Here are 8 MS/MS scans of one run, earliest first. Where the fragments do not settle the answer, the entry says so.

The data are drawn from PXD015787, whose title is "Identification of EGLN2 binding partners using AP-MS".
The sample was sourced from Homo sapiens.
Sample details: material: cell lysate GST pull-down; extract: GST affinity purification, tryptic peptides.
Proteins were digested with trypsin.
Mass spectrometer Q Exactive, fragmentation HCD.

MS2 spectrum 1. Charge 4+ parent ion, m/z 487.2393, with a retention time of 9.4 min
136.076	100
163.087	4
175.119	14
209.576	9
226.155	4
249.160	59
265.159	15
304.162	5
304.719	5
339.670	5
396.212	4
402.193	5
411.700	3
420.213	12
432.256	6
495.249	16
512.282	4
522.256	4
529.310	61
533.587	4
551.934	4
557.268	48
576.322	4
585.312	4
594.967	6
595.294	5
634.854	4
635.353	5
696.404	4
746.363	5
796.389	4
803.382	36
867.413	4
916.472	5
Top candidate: [Carbamidomethyl]-YIADKHNMLGGC[Carbamidomethyl]PKER
Match confidence: 0.65
Close rivals: n/a
Marked peaks: immonium Y at 136.076 | y4 at 529.310 | y7 at 803.382 | y4 2+ at 265.159 | y1 at 175.119 | y3 at 432.256 | y2 at 304.162 | y7 2+ at 402.193 | y6 at 746.363 | y8 at 916.472 | internal-PK at 226.155 | y4-NH3 at 512.282

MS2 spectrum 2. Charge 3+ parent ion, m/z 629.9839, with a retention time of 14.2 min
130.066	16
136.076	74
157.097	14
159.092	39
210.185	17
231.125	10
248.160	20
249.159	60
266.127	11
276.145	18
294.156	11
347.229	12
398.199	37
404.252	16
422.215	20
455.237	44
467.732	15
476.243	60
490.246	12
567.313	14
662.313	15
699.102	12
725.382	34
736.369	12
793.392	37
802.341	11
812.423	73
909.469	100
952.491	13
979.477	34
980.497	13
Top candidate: GVHQK[Carbamidomethyl]EGWPSSAYGVTK
Match confidence: 0.50
Close rivals: GVHQKE[Carbamidomethyl]GWPSSAYGVTK (0.20)
Localization is not certain.
Marked peaks for the first candidate: y9 at 909.469 | immonium Y at 136.076 | y8 at 812.423 | y9 2+ at 455.237 | immonium W at 159.092 | y8-NH3 2+ at 398.199 | b7 at 793.392 | y7 at 725.382 | b8 at 979.477 | b4 at 422.215 | y2 at 248.160 | b3-H2O at 276.145 | y4 at 404.252 | y5 at 567.313 | b2 at 157.097 | y3 at 347.229 | b8 2+ at 490.246 | b6 at 736.369 | b3 at 294.156 | internal-HQ at 266.127

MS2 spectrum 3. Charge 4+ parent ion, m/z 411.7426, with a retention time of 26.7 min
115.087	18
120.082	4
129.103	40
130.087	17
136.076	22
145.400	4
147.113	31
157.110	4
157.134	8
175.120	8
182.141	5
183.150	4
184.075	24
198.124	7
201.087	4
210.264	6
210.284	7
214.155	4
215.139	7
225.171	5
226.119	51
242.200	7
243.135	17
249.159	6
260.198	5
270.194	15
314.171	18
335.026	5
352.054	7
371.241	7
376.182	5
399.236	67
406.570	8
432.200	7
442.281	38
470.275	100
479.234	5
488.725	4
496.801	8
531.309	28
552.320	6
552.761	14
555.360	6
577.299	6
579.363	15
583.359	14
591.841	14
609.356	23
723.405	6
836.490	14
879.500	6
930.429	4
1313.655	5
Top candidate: RIEAIPQIDK[Carbamidomethyl]YLK
Match confidence: 0.50
Close rivals: RIEAIPQID[Carbamidomethyl]KYLK (0.25)
Localization is not certain.
Marked peaks for the first candidate: b4 at 470.275 | b3 at 399.236 | internal-PQ at 226.119 | y1-H2O at 129.103 | a4 at 442.281 | y1 at 147.113 | y8 2+ at 531.309 | immonium Y at 136.076 | internal-IEA at 314.171 | internal-IE at 243.135 | y1-NH3 at 130.087 | b2 at 270.194 | y6 at 836.490 | b5 at 583.359 | a3 at 371.241 | internal-PQ-CO at 198.124 | a2 at 242.200 | internal-IE-CO at 215.139 | internal-IDK[Carbamidomethyl]Y at 577.299 | y5 at 723.405 | a5 at 555.360 | y2 at 260.198 | internal-EA at 201.087

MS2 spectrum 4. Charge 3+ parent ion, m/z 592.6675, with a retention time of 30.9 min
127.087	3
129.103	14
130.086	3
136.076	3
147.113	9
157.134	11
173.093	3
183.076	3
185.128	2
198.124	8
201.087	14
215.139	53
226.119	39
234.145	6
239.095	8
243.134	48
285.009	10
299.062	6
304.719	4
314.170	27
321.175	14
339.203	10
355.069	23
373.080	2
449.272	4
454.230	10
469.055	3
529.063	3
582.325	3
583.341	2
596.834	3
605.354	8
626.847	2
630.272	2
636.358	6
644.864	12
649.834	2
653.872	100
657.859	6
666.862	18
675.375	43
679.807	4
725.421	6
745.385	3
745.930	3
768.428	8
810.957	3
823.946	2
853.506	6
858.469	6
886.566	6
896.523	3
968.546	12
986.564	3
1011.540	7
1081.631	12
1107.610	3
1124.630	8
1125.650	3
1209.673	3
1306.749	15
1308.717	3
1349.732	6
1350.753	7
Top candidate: IEAIPQIDK[Carbamyl]YLKSSK
Match confidence: 0.40
Close rivals: IEAIPQIDKYLK[Carbamyl]SSK (0.35)
Localization is not certain.
Marked peaks for the first candidate: a2 at 215.139 | b2 at 243.134 | y11 2+ at 675.375 | b3 at 314.170 | y11-NH3 2+ at 666.862 | y1-H2O at 129.103 | y3 at 321.175 | internal-IPQ at 339.203 | internal-PQID at 454.230 | y1 at 147.113 | y9 at 1124.630 | y8 at 1011.540 | y11 at 1349.732 | y6 at 725.421 | y2 at 234.145 | y4 at 449.272 | immonium Y at 136.076 | y1-NH3 at 130.086 | y7 at 896.523 | y9-NH3 at 1107.610 | y10 2+ at 626.847

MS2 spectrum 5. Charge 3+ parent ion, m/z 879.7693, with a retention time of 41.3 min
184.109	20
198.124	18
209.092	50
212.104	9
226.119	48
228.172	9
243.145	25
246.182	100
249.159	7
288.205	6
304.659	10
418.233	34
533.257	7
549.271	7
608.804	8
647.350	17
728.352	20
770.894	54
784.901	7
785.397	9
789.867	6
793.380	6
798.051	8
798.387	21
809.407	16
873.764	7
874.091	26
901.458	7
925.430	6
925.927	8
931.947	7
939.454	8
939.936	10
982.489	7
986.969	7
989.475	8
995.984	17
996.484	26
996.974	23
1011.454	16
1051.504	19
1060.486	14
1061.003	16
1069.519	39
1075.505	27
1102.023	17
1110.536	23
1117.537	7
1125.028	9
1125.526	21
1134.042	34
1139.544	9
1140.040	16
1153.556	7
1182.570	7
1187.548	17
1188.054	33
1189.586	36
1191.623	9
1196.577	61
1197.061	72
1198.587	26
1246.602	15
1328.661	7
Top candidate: NKKFELGLEFPNLPYYIDGDVK with a calcium ion in place of two protons (+37.947 Da) (unlocalised)
Match confidence: 0.90
Close rivals: n/a
Marked peaks: y2 at 246.182 | b20 2+ at 1196.577 | y13 2+ at 770.894 | b2-NH3 at 226.119 | y9 at 1069.519 | y20-NH3 2+ at 1189.586 | y4 at 418.233 | y19 2+ at 1134.042 | b20-NH3 2+ at 1188.054 | precursor-NH3 3+ at 874.091 | b16 2+ at 996.484 | b2 at 243.145 | b18 2+ at 1110.536 | y19-NH3 2+ at 1125.526 | b12 2+ at 728.352 | internal-PN-CO at 184.109 | y9-H2O at 1051.504 | y17 2+ at 995.984 | b20-H2O 2+ at 1187.548 | b5 at 647.350 | b18-NH3 2+ at 1102.023 | y7 at 809.407 | y18 2+ at 1060.486 | y19-H2O 2+ at 1125.028 | y2-H2O at 228.172 | internal-PN at 212.104 | b13 2+ iso1 at 785.397 | y16 2+ at 939.454 | b9 2+ at 549.271 | b13 2+ at 784.901 | y5 at 533.257 | precursor-H2O 3+ at 873.764 | y17-H2O 2+ at 986.969

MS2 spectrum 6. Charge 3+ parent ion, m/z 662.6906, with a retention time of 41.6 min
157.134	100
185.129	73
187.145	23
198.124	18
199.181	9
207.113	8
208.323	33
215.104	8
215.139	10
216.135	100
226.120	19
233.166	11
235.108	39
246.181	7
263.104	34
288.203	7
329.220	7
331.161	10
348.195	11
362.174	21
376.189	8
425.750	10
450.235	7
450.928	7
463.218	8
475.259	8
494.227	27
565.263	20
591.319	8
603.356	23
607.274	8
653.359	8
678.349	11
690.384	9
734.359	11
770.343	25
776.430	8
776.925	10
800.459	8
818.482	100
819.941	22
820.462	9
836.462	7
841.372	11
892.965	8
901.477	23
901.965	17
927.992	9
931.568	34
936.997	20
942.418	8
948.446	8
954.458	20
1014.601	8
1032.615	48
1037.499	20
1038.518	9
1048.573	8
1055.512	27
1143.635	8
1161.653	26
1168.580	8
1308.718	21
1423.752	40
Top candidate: IAYSKDFETLKVDFLS[Dehydrated]K
Match confidence: 0.90
Close rivals: n/a
Precursor mass error: -0.5 ppm; Bond coverage: 14 of 16; Order not fixed by the main ion series: D13-F14, S16-K17
Marked peaks: a2 at 157.134 | y2 at 216.135 | y7 at 818.482 | b2 at 185.129 | y9 at 1032.615 | y12 at 1423.752 | internal-AY at 235.108 | y8 at 931.568 | internal-DF at 263.104 | b9 at 1055.512 | internal-YSKD at 494.227 | y10 at 1161.653 | internal-TL-CO at 187.145 | y15 2+ at 901.477 | y14 2+ at 819.941 | y11 at 1308.718 | internal-VDF at 362.174 | b9-H2O at 1037.499 | y16 2+ at 936.997 | b8 at 954.458 | y2-H2O at 198.124 | b6 at 678.349 | b3 at 348.195 | y13 2+ iso1 at 776.925 | internal-TL at 215.139 | b6-NH3 2+ at 331.161 | y16-H2O 2+ at 927.992 | y6 at 690.384 | internal-DFL at 376.189 | y15-NH3 2+ at 892.965 | internal-AY-CO at 207.113 | internal-VDFL at 475.259 | y9-H2O at 1014.601 | b10 at 1168.580 | y10-H2O at 1143.635 | y5 at 591.319 | internal-VD at 215.104 | y7-H2O at 800.459 | y13 2+ at 776.430 | y3 at 329.220 | internal-AYSK at 450.235

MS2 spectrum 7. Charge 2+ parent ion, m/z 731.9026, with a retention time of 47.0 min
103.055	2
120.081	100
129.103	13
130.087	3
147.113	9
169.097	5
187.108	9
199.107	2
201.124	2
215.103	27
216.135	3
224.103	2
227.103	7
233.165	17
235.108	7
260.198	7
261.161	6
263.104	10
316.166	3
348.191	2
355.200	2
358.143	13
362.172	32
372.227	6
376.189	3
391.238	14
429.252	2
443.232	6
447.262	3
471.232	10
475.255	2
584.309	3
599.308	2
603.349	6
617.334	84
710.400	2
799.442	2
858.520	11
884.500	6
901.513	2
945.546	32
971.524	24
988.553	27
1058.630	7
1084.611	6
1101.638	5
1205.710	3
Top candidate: VDFLSK[Carbamyl]LPEMLK
Match confidence: 0.90
Close rivals: n/a
Precursor mass error: +0.3 ppm; Bond coverage: 8 of 11; Order not fixed by the main ion series: V1-D2, K6-L7, P8-E9
Marked peaks: immonium F at 120.081 | y5 at 617.334 | b3 at 362.172 | b2 at 215.103 | y8 at 988.553 | y8-NH3 at 971.524 | internal-FL-CO at 233.165 | y3 at 391.238 | y1-H2O at 129.103 | internal-PEM at 358.143 | internal-DF at 263.104 | internal-LPEM at 471.232 | y1 at 147.113 | a2 at 187.108 | internal-DF-CO at 235.108 | y2 at 260.198 | internal-PE at 227.103 | internal-LSK[Carbamyl] at 372.227 | internal-FL at 261.161 | y7-NH3 at 884.500 | y9-NH3 at 1084.611 | y9 at 1101.638 | internal-DFL at 376.189 | a4 at 447.262 | y1-NH3 at 130.087 | y7 at 901.513 | internal-LS at 201.124 | b4 at 475.255 | internal-FLS at 348.191 | internal-PE-CO at 199.107

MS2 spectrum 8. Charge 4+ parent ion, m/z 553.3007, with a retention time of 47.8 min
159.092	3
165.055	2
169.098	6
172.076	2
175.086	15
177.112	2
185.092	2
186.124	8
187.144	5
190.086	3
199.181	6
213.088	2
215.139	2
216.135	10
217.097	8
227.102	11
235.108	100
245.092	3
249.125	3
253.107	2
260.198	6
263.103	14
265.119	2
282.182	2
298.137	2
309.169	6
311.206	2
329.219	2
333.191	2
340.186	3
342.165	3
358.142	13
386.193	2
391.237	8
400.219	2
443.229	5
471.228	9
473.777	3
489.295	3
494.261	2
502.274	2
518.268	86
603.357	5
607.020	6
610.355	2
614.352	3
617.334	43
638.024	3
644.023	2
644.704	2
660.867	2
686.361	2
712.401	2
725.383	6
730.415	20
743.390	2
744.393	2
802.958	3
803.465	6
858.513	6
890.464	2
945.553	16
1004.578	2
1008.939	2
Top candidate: DFETLK[Carbamidomethyl]VDFLSKLPEMLK
Match confidence: 0.65
Close rivals: n/a
Marked peaks: a2 at 235.108 | y5 at 617.334 | y6 at 730.415 | y8 at 945.553 | b2 at 263.103 | internal-PEM at 358.142 | internal-PE at 227.102 | internal-SK at 216.135 | internal-LPEM at 471.228 | y3 at 391.237 | y7 at 858.513 | y2 at 260.198 | y5 2+ at 309.169 | y15 3+ at 607.020 | internal-TL-CO at 187.144 | y10 2+ at 603.357 | y13 2+ at 802.958 | b2-H2O at 245.092 | internal-LPE at 340.186 | internal-LSK-H2O at 311.206 | internal-TL at 215.139 | b7 at 890.464 | y11 2+ at 660.867 | internal-K[Carbamidomethyl]VD at 400.219 | internal-LSK at 329.219 | y6-H2O at 712.401 | y4-H2O at 502.274 | b12 3+ at 494.261